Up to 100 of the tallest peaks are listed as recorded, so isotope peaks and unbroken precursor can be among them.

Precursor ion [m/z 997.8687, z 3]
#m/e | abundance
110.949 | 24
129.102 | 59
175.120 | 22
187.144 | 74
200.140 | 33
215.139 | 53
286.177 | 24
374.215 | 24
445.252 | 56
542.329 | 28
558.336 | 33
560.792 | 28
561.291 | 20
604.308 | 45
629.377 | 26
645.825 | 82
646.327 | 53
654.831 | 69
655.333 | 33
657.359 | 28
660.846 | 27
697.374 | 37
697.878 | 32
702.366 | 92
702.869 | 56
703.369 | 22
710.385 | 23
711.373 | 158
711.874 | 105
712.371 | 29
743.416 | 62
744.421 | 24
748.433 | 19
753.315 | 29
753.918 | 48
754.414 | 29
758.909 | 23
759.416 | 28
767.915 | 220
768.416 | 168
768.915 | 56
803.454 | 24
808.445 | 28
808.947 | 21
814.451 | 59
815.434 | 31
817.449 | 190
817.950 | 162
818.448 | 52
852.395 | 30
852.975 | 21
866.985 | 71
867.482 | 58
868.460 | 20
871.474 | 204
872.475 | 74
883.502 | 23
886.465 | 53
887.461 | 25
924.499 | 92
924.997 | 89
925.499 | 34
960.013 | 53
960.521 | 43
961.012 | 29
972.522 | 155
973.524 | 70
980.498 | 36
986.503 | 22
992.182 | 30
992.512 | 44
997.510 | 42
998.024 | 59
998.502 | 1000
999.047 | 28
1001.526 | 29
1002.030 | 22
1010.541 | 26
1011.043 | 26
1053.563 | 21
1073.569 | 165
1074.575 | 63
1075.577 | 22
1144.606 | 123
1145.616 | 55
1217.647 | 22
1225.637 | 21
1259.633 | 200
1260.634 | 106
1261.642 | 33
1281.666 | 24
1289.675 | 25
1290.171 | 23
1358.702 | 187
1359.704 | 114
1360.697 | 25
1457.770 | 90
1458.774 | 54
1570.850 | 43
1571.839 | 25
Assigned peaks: 175.120 (y1 +R), 374.215 (y3 +QA), 445.252 (y4 +A), 558.336 (y5 +L), 629.377 (y6 +A), 743.416 (y7 +N), 814.451 (y8 +A), 871.474 (y9 +G), 972.522 (y10 +T), 1073.569 (y11 +T), 1144.606 (y12 +A), 1259.633 (y13 +D), 1358.702 (y14 +V), 1457.770 (y15 +V), 1570.850 (y16 +L), 1053.563 (y21^2+), 1225.637 (y25^2+), 1289.675 (y26^2+ +Q), 215.139 (b2 +TL), 286.177 (b3 +A), 542.329 (b5 +KQ), 657.359 (b6 +D), 815.434 (b8 +AS), 886.465 (b9 +A), 560.792 (b11^2+ +PH), 604.308 (b12^2+ +S), 654.831 (b13^2+ +T), 711.373 (b14^2+ +L), 767.915 (b15^2+ +L), 817.449 (b16^2+ +V), 866.985 (b17^2+ +V), 924.499 (b18^2+ +D), 960.013 (b19^2+ +A), 1010.541 (b20^2+ +T), 1217.647 (b25^2+), 710.385 (b7-18), 868.460 (b9-18), 645.825 (b13-18^2+), 702.366 (b14-18^2+), 758.909 (b15-18^2+), 808.445 (b16-18^2+), 1001.526 (b20-18^2+), 187.144 (a2), 200.140 (internal AK), 561.291 (b11^2+ 13C), 646.327 (b13-18^2+ 13C), 655.333 (b13^2+ 13C), 702.869 (b14-18^2+ 13C), 703.369 (b14-18^2+ 13C2), 711.874 (b14^2+ 13C), 712.371 (b14^2+ 13C2), 744.421 (y7 13C), 759.416 (b15-18^2+ 13C), 768.416 (b15^2+ 13C), 768.915 (b15^2+ 13C2), 808.947 (b16-18^2+ 13C), 817.950 (b16^2+ 13C), 818.448 (b16^2+ 13C2), 867.482 (b17^2+ 13C), 872.475 (y9 13C), 887.461 (b9 13C), 924.997 (b18^2+ 13C), 925.499 (b18^2+ 13C2), 960.521 (b19^2+ 13C), 973.524 (y10 13C), 1002.030 (b20-18^2+ 13C), 1011.043 (b20^2+ 13C), 1074.575 (y11 13C), 1075.577 (y11 13C2), 1145.616 (y12 13C), 1260.634 (y13 13C), 1261.642 (y13 13C2), 1290.171 (y26^2+ 13C), 1359.704 (y14 13C), 1360.697 (y14 13C2), 1458.774 (y15 13C)
Plausible peptides:
* TLAKQDASAPHSTLLVVDATTGANALAQAR [confident, 99%]
Elemental formula: C127H215N39O44
Calculated mass: 2990.5785 Da
Precursor mass error: +1.9 ppm
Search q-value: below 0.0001
From protein: Signal recognition particle-docking protein FtsY (Amuc_0425, B2UNF1)
Residues: 192-221
Species: Akkermansia muciniphila
Neutral mass: 2990.584 Da

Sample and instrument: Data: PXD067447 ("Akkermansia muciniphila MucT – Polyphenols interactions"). This sample is of Akkermansia muciniphila ATCC BAA-835 origin. Digestion of the proteins employed trypsin. Which instrument and fragmentation? Orbitrap Exploris 480 and HCD.